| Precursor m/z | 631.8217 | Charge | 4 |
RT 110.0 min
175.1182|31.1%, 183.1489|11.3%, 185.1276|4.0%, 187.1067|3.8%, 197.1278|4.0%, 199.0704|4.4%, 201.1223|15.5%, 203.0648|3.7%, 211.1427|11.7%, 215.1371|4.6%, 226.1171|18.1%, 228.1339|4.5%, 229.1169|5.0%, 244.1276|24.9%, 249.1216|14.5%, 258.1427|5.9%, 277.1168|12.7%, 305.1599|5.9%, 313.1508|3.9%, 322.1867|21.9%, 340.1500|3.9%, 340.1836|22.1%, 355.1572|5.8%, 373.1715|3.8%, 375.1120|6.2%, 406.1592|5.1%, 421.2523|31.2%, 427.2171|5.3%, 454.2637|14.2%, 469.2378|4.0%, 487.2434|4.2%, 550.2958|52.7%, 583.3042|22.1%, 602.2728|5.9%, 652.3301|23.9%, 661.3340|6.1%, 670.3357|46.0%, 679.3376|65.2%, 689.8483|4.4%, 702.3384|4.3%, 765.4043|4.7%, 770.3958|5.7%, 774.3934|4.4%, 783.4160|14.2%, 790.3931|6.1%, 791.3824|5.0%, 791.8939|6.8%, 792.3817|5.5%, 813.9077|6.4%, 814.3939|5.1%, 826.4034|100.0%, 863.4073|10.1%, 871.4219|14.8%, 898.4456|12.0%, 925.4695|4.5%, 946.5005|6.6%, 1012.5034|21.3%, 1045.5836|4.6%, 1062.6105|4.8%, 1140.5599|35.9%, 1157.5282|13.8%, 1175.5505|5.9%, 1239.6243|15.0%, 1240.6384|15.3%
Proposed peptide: KDPLESIDSGDKVQSVFEEVFR - secure
Modified residues: none; Formula: C111H174N28O39; Intensity explained: 86%; Protein match: Mg-protoporphyrin IX chelatase (chlI, G9FIB3); Protein's organism: Phaeocystis antarctica
Peak identities: 175.1182 y1, 322.1867 y2, 421.2523 y3, 550.2958 y4, 679.3376 y5, 826.4034 y6, 925.4695 y7, 1012.5034 y8, 1140.5599 y9, 1239.6243 y10, 770.3958 y13++, 813.9077 y14++, 871.4219 y15++, 244.1276 b2, 454.2637 b4, 583.3042 b5, 670.3357 b6, 783.4160 b7, 898.4456 b8, 1157.5282 b11, 305.1599 y2-NH3, 661.3340 y5-H2O, 226.1171 b2-H2O, 652.3301 b6-H2O, 765.4043 b7-H2O, 791.3824 b15-H2O++, 183.1489 int(PL-CO), 187.1067 int(SV), 201.1223 int(SI), 203.0648 int(DS), 211.1427 int(PL), 228.1339 int(VQ), 229.1169 int(ID), 249.1216 int(FE-CO), 277.1168 int(FE), 340.1836 int(PLE), 373.1715 int(IDSG), 375.1120 int(DSGD), 406.1592 int(FEE), 427.2171 int(PLES), 1240.6384 y10 13C

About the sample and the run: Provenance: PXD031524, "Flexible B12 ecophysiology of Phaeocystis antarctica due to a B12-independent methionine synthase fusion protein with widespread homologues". Organism(s): Phaeocystis antarctica. Digestion: trypsin. MS used: Q Exactive.